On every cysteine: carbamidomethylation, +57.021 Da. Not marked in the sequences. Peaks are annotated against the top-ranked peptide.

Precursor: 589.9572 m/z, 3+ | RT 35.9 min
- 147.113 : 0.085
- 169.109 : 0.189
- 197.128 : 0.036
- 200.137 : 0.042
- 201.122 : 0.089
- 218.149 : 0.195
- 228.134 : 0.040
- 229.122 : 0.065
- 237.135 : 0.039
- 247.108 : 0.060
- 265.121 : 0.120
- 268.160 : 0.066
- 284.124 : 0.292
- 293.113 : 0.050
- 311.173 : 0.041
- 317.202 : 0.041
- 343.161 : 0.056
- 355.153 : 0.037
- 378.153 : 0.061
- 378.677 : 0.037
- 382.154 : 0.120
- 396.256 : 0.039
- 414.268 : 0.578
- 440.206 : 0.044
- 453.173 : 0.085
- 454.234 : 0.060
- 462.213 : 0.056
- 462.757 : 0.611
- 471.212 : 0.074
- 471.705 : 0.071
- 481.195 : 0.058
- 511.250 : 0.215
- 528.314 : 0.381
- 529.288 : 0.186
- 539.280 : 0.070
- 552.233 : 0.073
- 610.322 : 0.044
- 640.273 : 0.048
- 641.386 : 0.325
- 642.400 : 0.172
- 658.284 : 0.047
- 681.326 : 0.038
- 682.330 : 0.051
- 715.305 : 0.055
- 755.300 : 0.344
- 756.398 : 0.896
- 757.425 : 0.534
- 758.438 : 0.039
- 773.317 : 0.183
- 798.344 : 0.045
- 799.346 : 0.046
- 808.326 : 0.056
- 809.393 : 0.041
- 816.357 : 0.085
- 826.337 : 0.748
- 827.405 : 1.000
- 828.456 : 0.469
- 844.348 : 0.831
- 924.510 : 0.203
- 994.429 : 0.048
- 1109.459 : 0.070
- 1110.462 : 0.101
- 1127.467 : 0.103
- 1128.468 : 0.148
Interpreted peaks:
844.348 b7+
826.337 b7-H2O+
462.757 y9++
414.268 y4+
528.314 y5+
755.300 b6-H2O+
641.386 y6+
284.124 internal DAP
511.250 internal PADLN
924.510 y9+
218.149 y2+
773.317 b6+
265.121 b4++
1127.467 b10+
201.122 y2-NH3+
453.173 internal HEDA
816.357 a7+
147.113 y1+
471.212 b8++
1109.459 b10-H2O+
378.153 b6-H2O++
343.161 internal DLN
293.113 b2+
640.273 b5-H2O+
994.429 b9-H2O+
658.284 b5+
311.173 internal NPV
228.134 internal LN
237.135 internal VH
197.128 internal PV
Best hit: EYVHEDAPADLNPVAK 0.99
PTMs: none | Calculated monoisotopic mass: 1766.8475 Da | Precursor mass error: +1.3 ppm | Intensity explained: 55% | Cleavages seen: 11 of 15 | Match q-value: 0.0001 | Species: Toxoplasma gondii | Neutral mass: 1766.850 Da | Residues the ladder does not order: E1-Y2, V3-H4, A9-D10, P13-V14

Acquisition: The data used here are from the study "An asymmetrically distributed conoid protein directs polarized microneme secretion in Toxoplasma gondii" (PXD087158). Source species: Toxoplasma gondii ME49. Sample conditions: extract: streptavidin enrichment of biotinylated proteins, in-gel tryptic digest. The proteins had been digested by trypsin.